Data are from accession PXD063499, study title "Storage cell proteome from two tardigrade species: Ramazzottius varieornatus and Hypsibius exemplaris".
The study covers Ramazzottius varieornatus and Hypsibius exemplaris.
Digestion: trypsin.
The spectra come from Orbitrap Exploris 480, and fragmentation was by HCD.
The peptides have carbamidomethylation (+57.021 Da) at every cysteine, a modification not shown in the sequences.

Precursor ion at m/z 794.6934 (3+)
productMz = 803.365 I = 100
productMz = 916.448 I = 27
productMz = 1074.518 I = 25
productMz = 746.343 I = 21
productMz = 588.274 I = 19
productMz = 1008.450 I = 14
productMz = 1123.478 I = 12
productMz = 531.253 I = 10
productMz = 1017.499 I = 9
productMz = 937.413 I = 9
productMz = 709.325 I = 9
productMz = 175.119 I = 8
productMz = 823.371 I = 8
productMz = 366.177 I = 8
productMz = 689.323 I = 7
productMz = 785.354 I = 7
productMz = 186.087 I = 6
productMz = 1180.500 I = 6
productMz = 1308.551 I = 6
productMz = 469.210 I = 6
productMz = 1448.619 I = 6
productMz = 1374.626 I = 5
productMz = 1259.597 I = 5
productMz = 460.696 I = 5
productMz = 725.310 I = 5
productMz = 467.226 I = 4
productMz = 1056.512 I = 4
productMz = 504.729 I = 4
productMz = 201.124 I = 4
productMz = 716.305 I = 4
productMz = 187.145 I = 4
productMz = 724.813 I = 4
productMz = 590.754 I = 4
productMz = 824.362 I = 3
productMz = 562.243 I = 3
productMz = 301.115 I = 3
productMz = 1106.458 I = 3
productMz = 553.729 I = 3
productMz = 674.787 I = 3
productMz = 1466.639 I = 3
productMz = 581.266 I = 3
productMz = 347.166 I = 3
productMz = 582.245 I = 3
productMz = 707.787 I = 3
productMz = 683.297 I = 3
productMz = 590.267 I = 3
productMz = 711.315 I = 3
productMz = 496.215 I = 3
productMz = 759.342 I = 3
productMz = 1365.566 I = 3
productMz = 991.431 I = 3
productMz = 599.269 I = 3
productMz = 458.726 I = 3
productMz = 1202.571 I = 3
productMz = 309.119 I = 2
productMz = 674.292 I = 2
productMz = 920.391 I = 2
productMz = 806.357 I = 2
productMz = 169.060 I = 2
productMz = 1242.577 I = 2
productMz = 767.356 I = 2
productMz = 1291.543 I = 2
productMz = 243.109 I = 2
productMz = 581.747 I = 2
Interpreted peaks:
175.119,y1
186.087,internal GQ
201.124,a2
243.109,internal QN
301.115,internal NAD
347.166,y3
366.177,b3
458.726,y10++
460.696,b9-NH3++
467.226,b4
469.210,b9++
496.215,b10-NH3++
504.729,b10++
531.253,y5
553.729,b11-NH3++
562.243,b11++
581.266,b6
581.747,b12-H2O++
582.245,b12-NH3++
588.274,y6
590.754,b12++
674.292,b14-H2O++
674.787,b14-NH3++
683.297,b14++
689.323,y7
709.325,b7
724.813,b15-H2O++
725.310,b15-NH3++
746.343,y8
785.354,y9-H2O
803.365,y9
823.371,b8
916.448,y10
920.391,b9-NH3
937.413,b9
991.431,b10-NH3
1008.450,b10
1017.499,y11
1056.512,y12-H2O
1074.518,y12
1106.458,b11-NH3
1123.478,b11
1180.500,b12
1202.571,y13
1242.577,y14-NH3
1259.597,y14
1308.551,b13
1374.626,y15
1448.619,b15-H2O
1466.639,b15
Match: DIHTGGQNNADGQGTIGGTGPSGDR - 0.99
Modifications: none
Monoisotopic mass: 2381.0592 Da
Mass error: -0.4 ppm
Bonds covered: 19 of 24
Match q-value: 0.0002